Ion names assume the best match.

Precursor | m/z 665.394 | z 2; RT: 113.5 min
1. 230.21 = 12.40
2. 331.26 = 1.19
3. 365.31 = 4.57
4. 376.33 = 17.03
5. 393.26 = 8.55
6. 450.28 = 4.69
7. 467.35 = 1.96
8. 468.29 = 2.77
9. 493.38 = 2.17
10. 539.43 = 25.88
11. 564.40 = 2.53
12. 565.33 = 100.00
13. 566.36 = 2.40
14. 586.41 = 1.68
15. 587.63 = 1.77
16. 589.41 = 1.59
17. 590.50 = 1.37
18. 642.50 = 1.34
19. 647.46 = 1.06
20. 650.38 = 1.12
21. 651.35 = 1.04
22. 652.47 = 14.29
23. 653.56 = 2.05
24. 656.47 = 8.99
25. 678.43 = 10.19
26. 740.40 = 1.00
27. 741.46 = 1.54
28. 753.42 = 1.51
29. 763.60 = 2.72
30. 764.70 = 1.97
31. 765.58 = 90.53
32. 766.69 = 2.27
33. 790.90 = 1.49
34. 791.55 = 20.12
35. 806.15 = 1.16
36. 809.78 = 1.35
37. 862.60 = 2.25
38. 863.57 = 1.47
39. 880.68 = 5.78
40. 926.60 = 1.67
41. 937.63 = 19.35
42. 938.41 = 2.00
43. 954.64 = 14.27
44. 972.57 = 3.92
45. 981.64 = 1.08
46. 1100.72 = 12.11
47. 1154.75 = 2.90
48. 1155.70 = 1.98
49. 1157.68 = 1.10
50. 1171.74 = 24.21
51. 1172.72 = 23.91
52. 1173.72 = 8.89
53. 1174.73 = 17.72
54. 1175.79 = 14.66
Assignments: 376.33 [y1 +K(tmt)], 539.43 [y2 +Y], 652.47 [y3 +L], 765.58 [y4 +L], 880.68 [y5 +D], 937.63 [y6 +G], 393.26 [b1 +(tmt)-Y], 450.28 [b2 +G], 565.33 [b3 +D], 678.43 [b4 +L], 791.55 [b5 +L], 954.64 [b6 +Y], 862.60 [y5-H2O], 365.31 [a1], 763.60 [a5], 656.47 [precursor-H2O^2+], 566.36 [b3 iso1], 653.56 [y3 iso1], 766.69 [y4 iso1]
Best candidate: (tmt)-YGDLLYK(tmt) (0.99)
Modifications: a TMT 6/10/11-plex tag on the N-terminus and a TMT 6/10/11-plex tag on K7 | Calculated mass: 1328.7746 Da | Matched intensity: 69% | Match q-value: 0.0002 | Observed mass: 1328.773 Da

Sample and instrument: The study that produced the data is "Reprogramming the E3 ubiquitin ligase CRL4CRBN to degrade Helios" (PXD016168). Taxonomy: Homo sapiens. Sample details: run type: fraction series; strain: Jurkat; material: cells; health: T-cell acute lymphoblastic leukemia cell line; time: 4 hours; tmt channels: vehicle (DMSO) x3, ALV1 1 µM, ALV2 1 µM; fraction: 21. The protease used was trypsin. Tandem mass spectra were obtained on Orbitrap Fusion Lumos by means of CID fragmentation. The fragment scans are low resolution (about ±0.5 m/z).